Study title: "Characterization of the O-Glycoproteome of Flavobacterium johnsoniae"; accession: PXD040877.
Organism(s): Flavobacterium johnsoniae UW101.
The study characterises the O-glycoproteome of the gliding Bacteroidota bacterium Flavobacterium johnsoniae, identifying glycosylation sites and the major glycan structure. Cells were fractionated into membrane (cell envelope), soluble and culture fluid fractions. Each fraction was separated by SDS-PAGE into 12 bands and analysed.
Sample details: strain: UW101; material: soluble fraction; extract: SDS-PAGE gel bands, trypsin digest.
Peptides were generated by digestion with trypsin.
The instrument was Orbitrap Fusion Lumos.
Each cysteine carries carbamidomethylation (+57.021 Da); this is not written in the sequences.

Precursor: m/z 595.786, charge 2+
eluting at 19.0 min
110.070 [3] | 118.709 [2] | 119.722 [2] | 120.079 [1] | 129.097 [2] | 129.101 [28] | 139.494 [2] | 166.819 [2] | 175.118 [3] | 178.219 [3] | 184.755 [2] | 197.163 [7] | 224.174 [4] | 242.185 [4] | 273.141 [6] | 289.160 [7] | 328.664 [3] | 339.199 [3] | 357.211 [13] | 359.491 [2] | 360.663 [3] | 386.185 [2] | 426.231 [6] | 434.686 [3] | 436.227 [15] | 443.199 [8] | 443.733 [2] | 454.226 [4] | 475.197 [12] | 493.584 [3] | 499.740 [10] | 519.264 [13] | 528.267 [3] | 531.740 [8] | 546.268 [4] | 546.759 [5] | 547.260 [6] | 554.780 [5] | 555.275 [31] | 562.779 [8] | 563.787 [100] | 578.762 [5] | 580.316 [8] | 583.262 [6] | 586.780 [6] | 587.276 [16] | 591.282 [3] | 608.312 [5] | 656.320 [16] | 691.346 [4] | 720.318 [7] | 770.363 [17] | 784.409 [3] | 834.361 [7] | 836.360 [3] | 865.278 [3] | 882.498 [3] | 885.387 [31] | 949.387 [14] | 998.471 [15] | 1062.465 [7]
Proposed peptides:
* KLDNHM(ox)FGGR	99%
Chemical formula: C50H79N17O15S
Explained intensity: 72%
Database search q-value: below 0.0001
Protein match: histidine kinase (Fjoh_2316, A5FHH5)
Protein's organism: Flavobacterium johnsoniae
Fragment annotation:
y1	175.118
y3	289.160
y4	436.227
y5	583.262
y6	720.318
y6^2	360.663
y7	834.361
y8	949.387
y8^2	475.197
y9	1062.465
y9^2	531.740
b2	242.185
b3	357.211
b5	608.312
y5-64	519.264
y6-64	656.320
y6-64^2	328.664
y7-64	770.363
y9-64	998.471
y9-64^2	499.740
b2-18	224.174
b3-18	339.199
b4-17	454.226
b5-17	591.282
b6-64	691.346
b7-17	885.387
b7-17^2	443.199
a5	580.316
precursor-64^2	563.787
precursor-18^2	586.780
precursor-17^2	587.276
H immonium	110.070
F immonium	120.079